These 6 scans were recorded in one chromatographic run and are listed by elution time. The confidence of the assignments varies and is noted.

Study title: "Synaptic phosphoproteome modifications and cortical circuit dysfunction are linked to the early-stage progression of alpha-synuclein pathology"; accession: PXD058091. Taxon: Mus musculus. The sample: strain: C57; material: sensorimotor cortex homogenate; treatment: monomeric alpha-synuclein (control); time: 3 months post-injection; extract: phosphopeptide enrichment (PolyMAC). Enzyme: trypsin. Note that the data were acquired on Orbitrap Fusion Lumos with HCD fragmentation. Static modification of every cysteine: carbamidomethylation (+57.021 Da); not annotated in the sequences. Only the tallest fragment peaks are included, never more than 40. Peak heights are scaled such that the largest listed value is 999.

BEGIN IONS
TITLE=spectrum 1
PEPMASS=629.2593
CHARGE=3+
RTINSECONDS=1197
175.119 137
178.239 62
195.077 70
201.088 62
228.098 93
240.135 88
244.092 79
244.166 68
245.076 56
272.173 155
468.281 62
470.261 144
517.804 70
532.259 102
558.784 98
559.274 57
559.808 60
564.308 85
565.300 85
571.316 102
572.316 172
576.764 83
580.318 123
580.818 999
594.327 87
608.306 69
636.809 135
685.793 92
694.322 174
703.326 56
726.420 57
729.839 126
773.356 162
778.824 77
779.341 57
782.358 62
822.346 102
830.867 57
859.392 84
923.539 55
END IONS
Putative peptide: AGDSADMSPCRS[Phospho]PTTPR
Conf.: 50%
Alternatives: AGDSADMS[Phospho]PCRSPTTPR (25%); AGDS[Phospho]ADMSPCRSPTTPR (10%); AGDSADMSPCRSPTT[Phospho]PR (5%)
What each peak is (top candidate): 175.119 y(1); 244.092 b(3); 272.173 y(2); 571.316 y(5)

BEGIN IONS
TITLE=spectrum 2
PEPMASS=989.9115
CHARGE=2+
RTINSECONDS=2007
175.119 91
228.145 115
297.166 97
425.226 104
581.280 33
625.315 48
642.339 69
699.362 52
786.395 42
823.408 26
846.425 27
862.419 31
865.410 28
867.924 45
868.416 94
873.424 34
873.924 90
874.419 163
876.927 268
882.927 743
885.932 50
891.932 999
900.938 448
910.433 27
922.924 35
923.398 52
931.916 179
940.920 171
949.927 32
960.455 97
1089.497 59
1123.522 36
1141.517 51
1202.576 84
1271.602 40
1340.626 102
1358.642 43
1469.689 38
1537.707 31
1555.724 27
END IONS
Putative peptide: RAS[Phospho]QSS[Phospho]LESSSGPPCIR
Conf.: 75%
Alternatives: RAS[Phospho]QS[Phospho]SLESSSGPPCIR (25%)
What each peak is (top candidate): 175.119 y(1); 228.145 b(2); 297.166 b(3)-H3PO4; 425.226 b(4)-H3PO4; 625.315 y(5)-NH3; 642.339 y(5); 699.362 y(6); 786.395 y(7); 873.424 y(8); 940.920 precursor-H3PO4 2+; 960.455 y(9); 1089.497 y(10); 1202.576 y(11); 1271.602 y(12)-H3PO4; 1358.642 y(13)-H3PO4

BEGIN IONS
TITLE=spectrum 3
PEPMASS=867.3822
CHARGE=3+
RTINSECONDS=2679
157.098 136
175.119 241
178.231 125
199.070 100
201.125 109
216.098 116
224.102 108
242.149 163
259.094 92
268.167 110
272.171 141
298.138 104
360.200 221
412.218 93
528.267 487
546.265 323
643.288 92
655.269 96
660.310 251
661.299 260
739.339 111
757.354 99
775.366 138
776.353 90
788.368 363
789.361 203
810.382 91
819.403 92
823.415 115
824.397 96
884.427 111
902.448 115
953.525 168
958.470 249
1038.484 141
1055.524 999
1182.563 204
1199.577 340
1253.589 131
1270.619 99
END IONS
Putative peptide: LQSTEFS[Phospho]PSGSEAGSPGLQNGEGQR
Conf.: 55%
Alternatives: LQSTEFSPS[Phospho]GSEAGSPGLQNGEGQR (10%); LQS[Phospho]TEFSPSGSEAGSPGLQNGEGQR (10%); LQSTEFSPSGS[Phospho]EAGSPGLQNGEGQR (10%); another sequence or form (15%)
What each peak is (top candidate): 175.119 y(1); 216.098 QS internal; 242.149 b(2); 268.167 PGL internal; 360.200 y(3); 412.218 b(4)-H2O; 528.267 y(10) 2+; 546.265 y(5); 643.288 y(6)-NH3; 660.310 y(6); 775.366 b(7)-H3PO4; 788.368 y(7); 884.427 y(8)-NH3; 958.470 y(9); 1055.524 y(10); 1182.563 y(12)-NH3; 1199.577 y(12); 1253.589 y(13)-NH3; 1270.619 y(13)

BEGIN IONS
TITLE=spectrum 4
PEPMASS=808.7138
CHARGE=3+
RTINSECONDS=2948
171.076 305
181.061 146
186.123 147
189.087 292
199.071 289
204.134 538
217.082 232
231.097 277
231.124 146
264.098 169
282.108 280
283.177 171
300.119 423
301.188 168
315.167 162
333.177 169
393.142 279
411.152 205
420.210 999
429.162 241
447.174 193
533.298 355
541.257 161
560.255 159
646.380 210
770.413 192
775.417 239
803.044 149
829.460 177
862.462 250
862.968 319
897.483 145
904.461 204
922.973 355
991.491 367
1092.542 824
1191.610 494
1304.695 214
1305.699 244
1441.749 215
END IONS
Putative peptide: ESTESS[Phospho]PGKHLVTSEELISEGK
Conf.: 85%
Alternatives: ESTES[Phospho]SPGKHLVTSEELISEGK (10%)
What each peak is (top candidate): 186.123 y(2)-H2O; 189.087 a(2); 199.071 b(2)-H2O; 204.134 y(2); 217.082 b(2); 231.097 TE internal; 283.177 PGK internal; 300.119 b(3)-H2O; 315.167 y(3)-H2O; 333.177 y(3); 420.210 y(4); 429.162 b(4)-H2O; 447.174 b(4); 533.298 y(5); 646.380 y(6); 775.417 y(7); 803.044 precursor-NH3 3+; 862.462 y(16) 2+; 862.968 y(16) 2+ 13C; 904.461 y(8); 991.491 y(9); 1092.542 y(10); 1191.610 y(11); 1304.695 y(12); 1305.699 y(12) 13C; 1441.749 y(13)

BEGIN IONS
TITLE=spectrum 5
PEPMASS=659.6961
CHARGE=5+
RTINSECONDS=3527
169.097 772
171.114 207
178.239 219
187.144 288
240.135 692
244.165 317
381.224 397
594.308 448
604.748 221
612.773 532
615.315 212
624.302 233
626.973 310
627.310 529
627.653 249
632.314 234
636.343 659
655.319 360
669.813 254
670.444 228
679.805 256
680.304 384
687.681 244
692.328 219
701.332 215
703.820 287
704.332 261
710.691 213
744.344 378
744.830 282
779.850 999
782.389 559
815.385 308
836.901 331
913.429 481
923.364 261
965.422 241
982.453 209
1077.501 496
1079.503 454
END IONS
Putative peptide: T[Phospho]PSELHNDNFSLSTIAEGSHPNDDPSAPHK
Conf.: 45%
Alternatives: TPS[Phospho]ELHNDNFSLSTIAEGSHPNDDPSAPHK (10%); TPSELHNDNFS[Phospho]LSTIAEGSHPNDDPSAPHK (5%); another sequence or form (40%)
What each peak is (top candidate): 381.224 y(3); 612.773 b(11)-H3PO4 2+; 636.343 y(6); 679.805 y(13) 2+; 680.304 y(13) 2+ 13C; 744.344 y(14) 2+; 779.850 y(15) 2+; 1077.501 y(10)

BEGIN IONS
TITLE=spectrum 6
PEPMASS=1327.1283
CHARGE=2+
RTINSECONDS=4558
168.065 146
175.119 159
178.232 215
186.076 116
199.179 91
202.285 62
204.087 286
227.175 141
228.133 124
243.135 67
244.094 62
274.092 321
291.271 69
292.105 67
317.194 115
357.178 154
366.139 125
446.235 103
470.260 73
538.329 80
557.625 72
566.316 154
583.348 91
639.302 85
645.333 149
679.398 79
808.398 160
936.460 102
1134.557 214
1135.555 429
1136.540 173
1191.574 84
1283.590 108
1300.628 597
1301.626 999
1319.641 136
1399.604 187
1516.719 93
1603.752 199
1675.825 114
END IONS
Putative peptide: ILLENLGEASSQPS[Phospho]PTQYAQEAAR
Conf.: 90%
Alternatives: none in contention
What each peak is: 175.119 y(1); 199.179 a(2); 227.175 b(2); 317.194 y(3); 357.178 LEN internal; 446.235 y(4); 470.260 LLEN internal; 566.316 b(5)-NH3; 583.348 b(5); 645.333 y(6); 679.398 b(6)-NH3; 808.398 y(7); 936.460 y(8); 1134.557 y(10); 1300.628 y(12)-H3PO4